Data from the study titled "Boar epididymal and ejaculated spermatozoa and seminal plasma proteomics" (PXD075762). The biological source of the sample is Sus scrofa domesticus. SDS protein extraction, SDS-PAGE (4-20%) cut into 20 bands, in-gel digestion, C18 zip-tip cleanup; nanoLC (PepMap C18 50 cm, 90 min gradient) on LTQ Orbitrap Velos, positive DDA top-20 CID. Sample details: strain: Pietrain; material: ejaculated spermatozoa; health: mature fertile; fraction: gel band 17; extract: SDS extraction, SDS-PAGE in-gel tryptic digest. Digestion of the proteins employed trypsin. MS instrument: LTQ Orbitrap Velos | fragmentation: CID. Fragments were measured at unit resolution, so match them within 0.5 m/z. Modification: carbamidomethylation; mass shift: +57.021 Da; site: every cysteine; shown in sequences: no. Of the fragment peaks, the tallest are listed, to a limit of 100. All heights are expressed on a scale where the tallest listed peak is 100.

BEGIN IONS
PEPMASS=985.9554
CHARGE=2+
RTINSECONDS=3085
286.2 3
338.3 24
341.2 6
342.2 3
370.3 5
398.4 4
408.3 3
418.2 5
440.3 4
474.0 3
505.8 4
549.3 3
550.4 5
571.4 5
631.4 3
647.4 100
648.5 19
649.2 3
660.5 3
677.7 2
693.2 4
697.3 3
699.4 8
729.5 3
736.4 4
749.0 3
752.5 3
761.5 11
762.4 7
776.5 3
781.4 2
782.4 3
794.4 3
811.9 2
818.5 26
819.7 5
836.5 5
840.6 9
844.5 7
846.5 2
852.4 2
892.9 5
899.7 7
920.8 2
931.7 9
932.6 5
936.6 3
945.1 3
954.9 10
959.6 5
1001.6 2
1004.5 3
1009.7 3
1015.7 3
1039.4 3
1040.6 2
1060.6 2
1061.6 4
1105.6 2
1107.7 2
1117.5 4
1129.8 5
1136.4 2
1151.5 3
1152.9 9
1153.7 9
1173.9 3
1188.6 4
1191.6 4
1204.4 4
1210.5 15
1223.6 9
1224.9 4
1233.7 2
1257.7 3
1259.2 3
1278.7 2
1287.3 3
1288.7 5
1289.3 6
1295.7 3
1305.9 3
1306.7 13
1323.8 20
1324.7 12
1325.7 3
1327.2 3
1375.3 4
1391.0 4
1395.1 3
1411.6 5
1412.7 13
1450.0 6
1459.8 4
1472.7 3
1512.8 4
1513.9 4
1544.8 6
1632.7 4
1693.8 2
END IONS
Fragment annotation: 338.3 -> y2, 550.4 -> y4, 647.4 -> y5, 761.5 -> y6, 818.5 -> y7, 931.7 -> y8, 1060.6 -> y9, 1223.6 -> y10, 1324.7 -> y11, 1512.8 -> y13, 1152.9 -> b11, 1323.8 -> b13, 440.3 -> b5-18, 729.5 -> b8-18, 1191.6 -> b12-18, 1295.7 -> a13, 1306.7 -> b13-17 or y11-18, 648.5 -> y5+i, 762.4 -> y6+i, 819.7 -> y7+i, 932.6 -> y8+i, 1325.7 -> y11+i, 1513.9 -> y13+i
Proposed peptides: {"IDSAATSTYELGNPPDYR selected as M+1": 0.60, "IDSAATSTYELGN(deam)PPDYR": 0.20, "another sequence or form": 0.20}